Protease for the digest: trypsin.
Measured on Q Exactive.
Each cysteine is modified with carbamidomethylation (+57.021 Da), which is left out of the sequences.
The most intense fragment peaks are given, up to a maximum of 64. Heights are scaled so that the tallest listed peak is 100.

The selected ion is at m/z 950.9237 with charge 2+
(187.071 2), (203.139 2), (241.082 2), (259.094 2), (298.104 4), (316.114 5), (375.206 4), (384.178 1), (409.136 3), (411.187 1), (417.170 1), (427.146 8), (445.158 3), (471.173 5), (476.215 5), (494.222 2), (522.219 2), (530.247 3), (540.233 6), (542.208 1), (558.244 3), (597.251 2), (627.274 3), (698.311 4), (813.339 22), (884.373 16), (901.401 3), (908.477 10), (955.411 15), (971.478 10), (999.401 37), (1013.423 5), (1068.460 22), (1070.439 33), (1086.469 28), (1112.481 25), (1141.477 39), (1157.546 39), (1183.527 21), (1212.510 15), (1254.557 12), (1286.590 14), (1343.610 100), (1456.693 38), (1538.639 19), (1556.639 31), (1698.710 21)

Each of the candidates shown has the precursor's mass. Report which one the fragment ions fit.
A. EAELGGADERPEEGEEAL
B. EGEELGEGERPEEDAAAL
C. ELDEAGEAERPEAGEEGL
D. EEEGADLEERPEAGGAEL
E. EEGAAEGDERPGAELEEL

B

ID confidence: high, 99%
Annotation: 1343.610 y13, 1157.546 y11, 1456.693 y14, 1556.639 b14, 1086.469 b10, 1068.460 b10-H2O, 1183.527 b11, 1698.710 b16, 1538.639 b14-H2O, 1286.590 y12, 971.478 y9, 427.146 b4-H2O, 540.233 b5-H2O, 471.173 int PEED, 316.114 b3, 298.104 b3-H2O, 445.158 b4, 530.247 a5, 558.244 b5, 597.251 b6-H2O, 241.082 int EE-H2O, 187.071 b2, 259.094 int EE, 203.139 y2, 542.208 int PEEDA